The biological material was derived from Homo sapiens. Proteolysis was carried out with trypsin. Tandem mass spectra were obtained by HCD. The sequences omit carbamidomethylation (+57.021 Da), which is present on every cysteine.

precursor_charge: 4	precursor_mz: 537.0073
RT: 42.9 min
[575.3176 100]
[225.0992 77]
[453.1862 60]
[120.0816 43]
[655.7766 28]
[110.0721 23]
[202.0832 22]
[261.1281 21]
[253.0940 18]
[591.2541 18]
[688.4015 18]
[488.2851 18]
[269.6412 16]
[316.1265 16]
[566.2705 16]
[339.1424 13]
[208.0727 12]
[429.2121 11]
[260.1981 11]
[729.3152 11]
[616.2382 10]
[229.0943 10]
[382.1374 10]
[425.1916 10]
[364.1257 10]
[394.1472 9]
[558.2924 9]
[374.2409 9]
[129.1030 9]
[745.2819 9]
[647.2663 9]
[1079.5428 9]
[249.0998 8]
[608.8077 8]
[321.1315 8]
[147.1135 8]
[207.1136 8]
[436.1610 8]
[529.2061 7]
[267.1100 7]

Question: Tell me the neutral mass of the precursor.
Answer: The m/z less the proton mass (1.00728), all multiplied by 4, is 2144.000 Da.

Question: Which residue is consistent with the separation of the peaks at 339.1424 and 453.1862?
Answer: The spacing of 114.0438 matches asparagine (N), whose residue mass is 114.0429.

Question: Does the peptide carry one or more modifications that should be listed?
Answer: None to report.

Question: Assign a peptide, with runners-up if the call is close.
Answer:
  SHNNLSFEHDEFLSNNLK | 99%

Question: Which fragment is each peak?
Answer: 147.1135 is y1 +K | 260.1981 is y2 +L | 374.2409 is y3 +N | 488.2851 is y4 +N | 575.3176 is y5 +S | 688.4015 is y6 +L | 1079.5428 is y9 +DEF | 608.8077 is y10++ +H | 225.0992 is b2 +SH | 339.1424 is b3 +N | 453.1862 is b4 +N | 566.2705 is b5 +L | 591.2541 is b10++ | 655.7766 is b11++ +E | 729.3152 is b12++ +F | 129.1030 is y1-H2O | 558.2924 is y5-NH3 | 321.1315 is b3-H2O | 436.1610 is b4-NH3 | 647.2663 is b11-NH3++ | 425.1916 is a4 | 202.0832 is internal SN | 229.0943 is internal NN | 249.0998 is internal EH-H2O | 253.0940 is internal HD | 267.1100 is internal EH | 316.1265 is internal SNN | 364.1257 is internal EHD-H2O | 382.1374 is internal EHD | 429.2121 is internal NNLS | 529.2061 is internal FEHD | 110.0721 is immonium H | 120.0816 is immonium F